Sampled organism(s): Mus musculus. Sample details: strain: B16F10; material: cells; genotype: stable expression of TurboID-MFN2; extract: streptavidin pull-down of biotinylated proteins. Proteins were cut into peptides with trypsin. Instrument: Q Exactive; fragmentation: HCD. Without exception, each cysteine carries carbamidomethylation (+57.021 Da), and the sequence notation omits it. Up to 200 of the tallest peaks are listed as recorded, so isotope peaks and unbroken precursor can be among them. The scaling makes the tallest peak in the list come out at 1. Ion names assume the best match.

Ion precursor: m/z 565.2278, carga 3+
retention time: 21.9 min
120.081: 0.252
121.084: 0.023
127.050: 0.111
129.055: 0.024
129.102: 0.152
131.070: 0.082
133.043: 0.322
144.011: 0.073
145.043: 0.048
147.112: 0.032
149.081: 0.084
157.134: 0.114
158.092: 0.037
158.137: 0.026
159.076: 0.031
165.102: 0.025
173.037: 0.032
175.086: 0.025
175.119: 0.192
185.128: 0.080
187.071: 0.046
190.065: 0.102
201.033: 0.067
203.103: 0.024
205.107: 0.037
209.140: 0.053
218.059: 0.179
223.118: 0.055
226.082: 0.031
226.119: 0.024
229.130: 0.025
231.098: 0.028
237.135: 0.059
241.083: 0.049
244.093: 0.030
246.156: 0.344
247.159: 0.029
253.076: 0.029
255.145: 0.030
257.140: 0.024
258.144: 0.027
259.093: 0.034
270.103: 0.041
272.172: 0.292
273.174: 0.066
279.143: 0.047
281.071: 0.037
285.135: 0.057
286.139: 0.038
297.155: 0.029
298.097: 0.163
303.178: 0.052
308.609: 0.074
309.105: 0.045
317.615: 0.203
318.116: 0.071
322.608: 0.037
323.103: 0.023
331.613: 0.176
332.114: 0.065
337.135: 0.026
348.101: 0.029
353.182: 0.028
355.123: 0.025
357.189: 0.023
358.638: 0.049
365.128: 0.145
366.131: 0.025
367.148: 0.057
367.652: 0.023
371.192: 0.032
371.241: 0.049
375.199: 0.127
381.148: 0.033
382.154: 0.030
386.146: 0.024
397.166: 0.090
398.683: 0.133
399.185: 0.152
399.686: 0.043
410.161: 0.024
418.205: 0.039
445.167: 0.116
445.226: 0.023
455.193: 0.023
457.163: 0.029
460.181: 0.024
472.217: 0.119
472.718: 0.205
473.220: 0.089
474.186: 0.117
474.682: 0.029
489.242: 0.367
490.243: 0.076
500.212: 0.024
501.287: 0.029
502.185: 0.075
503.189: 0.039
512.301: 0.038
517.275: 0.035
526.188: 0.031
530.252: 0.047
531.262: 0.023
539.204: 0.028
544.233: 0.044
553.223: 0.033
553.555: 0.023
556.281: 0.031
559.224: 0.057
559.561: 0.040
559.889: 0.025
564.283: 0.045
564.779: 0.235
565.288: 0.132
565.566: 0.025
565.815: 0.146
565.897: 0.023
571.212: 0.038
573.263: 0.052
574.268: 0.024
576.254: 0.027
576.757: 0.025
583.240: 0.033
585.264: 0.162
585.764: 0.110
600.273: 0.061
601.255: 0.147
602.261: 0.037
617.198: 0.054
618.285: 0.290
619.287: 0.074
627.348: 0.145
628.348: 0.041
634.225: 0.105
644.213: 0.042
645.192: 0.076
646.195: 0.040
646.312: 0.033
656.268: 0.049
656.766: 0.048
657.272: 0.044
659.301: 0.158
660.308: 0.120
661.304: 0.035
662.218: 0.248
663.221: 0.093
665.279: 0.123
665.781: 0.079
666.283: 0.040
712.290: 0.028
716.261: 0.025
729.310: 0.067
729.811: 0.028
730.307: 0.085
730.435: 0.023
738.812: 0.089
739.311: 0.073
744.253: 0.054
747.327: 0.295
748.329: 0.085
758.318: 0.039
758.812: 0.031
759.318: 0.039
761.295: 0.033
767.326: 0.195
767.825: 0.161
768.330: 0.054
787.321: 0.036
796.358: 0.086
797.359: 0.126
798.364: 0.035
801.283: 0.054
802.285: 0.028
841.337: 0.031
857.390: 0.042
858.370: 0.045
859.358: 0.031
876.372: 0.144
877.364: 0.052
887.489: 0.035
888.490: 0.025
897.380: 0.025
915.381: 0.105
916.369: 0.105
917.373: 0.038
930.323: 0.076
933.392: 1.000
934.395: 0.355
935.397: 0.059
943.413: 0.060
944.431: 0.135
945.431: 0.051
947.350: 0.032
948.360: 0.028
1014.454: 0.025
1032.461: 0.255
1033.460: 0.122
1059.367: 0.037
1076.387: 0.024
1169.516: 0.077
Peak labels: 175.12: y1 +R, 246.16: y2 +A, 375.20: y3 +E, 489.24: y4 +N, 618.29: y5 +E, 747.33: y6 +E, 876.37: y7 +E, 933.39: y8 +G, 1032.46: y9 +V, 1169.52: y10 +H, 585.26: y10²⁺, 665.28: y11²⁺ +C, 738.81: y12²⁺ +F, 767.33: y13²⁺ +G, 218.06: b2 +CG, 365.13: b3 +F, 662.22: b5 +CH, 331.61: b5²⁺, 381.15: b6²⁺ +V, 947.35: b8 +GE, 1076.39: b9 +E, 158.09: y1-NH3, 229.13: y2-NH3, 357.19: y3-H2O, 472.22: y4-NH3, 600.27: y5-H2O, 601.26: y5-NH3, 729.31: y6-H2O, 730.31: y6-NH3, 915.38: y8-H2O, 916.37: y8-NH3, 1014.45: y9-H2O, 576.25: y10-H2O²⁺, 656.27: y11-H2O²⁺, 758.32: y13-H2O²⁺, 644.21: b5-H2O, 322.61: b5-H2O²⁺, 133.04: a1, 190.07: a2, 337.14: a3, 634.23: a5, 559.22: precursor-H2O³⁺, 159.08: internal GE-CO, 187.07: internal GE, 209.14: internal HV-CO, 226.08: internal EN-H2O, 231.10: internal EE-CO, 237.14: internal HV, 241.08: internal EE-H2O, 244.09: internal EN, 259.09: internal EE, 270.10: internal CH-CO, 286.14: internal VGE, 298.10: internal CH, 397.17: internal CHV, 445.17: internal FCH, 502.19: internal GFCH, 544.23: internal FCHV, 120.08: F immonium, 121.08: F immonium M+1, 247.16: y2 M+1, 332.11: b5²⁺ M+1, 366.13: b3 M+1, 490.24: y4 M+1, 503.19: internal GFCH M+1, 559.56: precursor-H2O³⁺ M+1, 576.76: y10-H2O²⁺ M+1, 585.76: y10²⁺ M+1, 602.26: y5-NH3 M+1, 619.29: y5 M+1, 656.77: y11-H2O²⁺ M+1, 657.27: y11-H2O²⁺ M+2, 663.22: b5 M+1, 665.78: y11²⁺ M+1, 666.28: y11²⁺ M+2, 739.31: y12²⁺ M+1, 748.33: y6 M+1, 767.83: y13²⁺ M+1, 768.33: y13²⁺ M+2, 917.37: y8-NH3 M+1, 934.40: y8 M+1, 935.40: y8 M+2, 948.36: b8 M+1, 1033.46: y9 M+1
Sequences that fit:
1. CGFCHVGEEENEAR - confident, 99%
Molecular formula: C67H100N22O26S2
Error: -0.3 ppm
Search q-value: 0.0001
Source protein: PHD finger protein 6 (Phf6, Q9D4J7)
Residues: 212-225
Neutral mass: 1692.662 Da
Residues whose order the peaks leave open: none